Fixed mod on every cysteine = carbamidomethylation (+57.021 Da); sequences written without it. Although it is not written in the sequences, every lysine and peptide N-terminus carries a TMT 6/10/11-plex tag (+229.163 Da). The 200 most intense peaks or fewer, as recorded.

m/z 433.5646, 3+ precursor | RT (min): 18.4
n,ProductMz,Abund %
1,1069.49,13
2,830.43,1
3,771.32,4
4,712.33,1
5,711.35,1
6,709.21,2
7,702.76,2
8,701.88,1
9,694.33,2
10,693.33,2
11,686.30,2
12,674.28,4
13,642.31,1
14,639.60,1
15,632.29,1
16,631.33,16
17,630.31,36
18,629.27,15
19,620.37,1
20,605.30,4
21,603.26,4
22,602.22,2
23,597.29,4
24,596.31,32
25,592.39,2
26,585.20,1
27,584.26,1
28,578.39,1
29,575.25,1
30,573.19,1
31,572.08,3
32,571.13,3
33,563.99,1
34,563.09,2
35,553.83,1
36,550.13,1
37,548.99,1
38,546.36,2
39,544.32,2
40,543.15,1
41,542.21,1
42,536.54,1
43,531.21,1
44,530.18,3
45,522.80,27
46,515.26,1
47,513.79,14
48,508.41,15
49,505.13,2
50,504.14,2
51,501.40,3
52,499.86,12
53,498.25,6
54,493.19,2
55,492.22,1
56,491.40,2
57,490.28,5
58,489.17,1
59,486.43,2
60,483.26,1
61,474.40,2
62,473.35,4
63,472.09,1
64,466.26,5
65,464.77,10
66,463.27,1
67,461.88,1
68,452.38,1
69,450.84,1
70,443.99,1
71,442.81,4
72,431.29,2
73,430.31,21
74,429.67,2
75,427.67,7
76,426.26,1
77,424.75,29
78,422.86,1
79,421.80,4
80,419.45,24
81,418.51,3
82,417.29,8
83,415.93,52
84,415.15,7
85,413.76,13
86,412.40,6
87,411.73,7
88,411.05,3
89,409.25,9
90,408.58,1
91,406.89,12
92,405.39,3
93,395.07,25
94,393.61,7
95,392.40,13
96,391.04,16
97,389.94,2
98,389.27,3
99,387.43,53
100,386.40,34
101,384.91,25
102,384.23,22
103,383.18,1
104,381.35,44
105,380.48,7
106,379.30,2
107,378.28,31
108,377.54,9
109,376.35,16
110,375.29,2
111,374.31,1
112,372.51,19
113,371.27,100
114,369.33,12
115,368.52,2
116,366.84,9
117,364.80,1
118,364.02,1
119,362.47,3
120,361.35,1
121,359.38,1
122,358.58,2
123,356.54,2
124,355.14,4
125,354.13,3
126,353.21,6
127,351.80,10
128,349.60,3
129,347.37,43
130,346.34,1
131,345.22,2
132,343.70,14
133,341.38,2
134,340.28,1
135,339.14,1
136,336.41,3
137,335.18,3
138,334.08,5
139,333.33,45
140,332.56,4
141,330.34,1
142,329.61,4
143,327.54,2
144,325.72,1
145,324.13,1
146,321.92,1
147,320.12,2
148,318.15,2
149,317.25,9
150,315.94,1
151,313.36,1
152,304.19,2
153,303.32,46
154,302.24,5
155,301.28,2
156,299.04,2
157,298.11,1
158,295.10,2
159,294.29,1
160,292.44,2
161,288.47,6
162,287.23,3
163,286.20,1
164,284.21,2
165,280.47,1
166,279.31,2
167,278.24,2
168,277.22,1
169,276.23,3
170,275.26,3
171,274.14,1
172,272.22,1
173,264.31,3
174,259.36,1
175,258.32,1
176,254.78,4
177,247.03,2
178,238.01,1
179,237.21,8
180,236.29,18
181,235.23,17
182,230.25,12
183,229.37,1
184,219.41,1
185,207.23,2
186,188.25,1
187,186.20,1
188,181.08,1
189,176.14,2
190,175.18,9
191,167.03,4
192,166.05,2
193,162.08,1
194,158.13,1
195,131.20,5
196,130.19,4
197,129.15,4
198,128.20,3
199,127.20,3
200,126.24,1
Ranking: {"SLPS[Phospho]PHPVR": "strong"}
Modifications: phosphorylation on S4 | Calculated mass: 1297.6747 Da | Explained intensity: 28% | Cleavages seen: 6 of 8 | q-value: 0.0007 | Taxon: Homo sapiens | Neutral mass: 1297.672 Da | Order not shown by the fragments: P3-S4, P7-V8
Annotated peaks: 175.18 [y1], 254.78 [y4^2], 303.32 [y5^2], 317.25 [b1], 347.37 [b5-H3PO4^2], 371.27 [y3], 386.40 [y7-H3PO4^2 or y6^2], 415.93 [b6-H3PO4^2], 430.31 [b2], 431.29 [b2 isotope], 464.77 [b6^2 or b7-H3PO4^2], 508.41 [y4], 596.31 [b4-H3PO4], 597.29 [b4-H3PO4 isotope], 605.30 [y5], 694.33 [b4]

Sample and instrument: The sample was sourced from Homo sapiens. Recorded for this sample: strain: HEK293T; material: cells; extract: phosphopeptide enrichment (Fe-NTA); fraction: 5. Digestion enzyme: trypsin. Data were collected with CID fragmentation on Orbitrap Fusion Lumos. Fragments were measured at unit resolution, so match them within 0.5 m/z.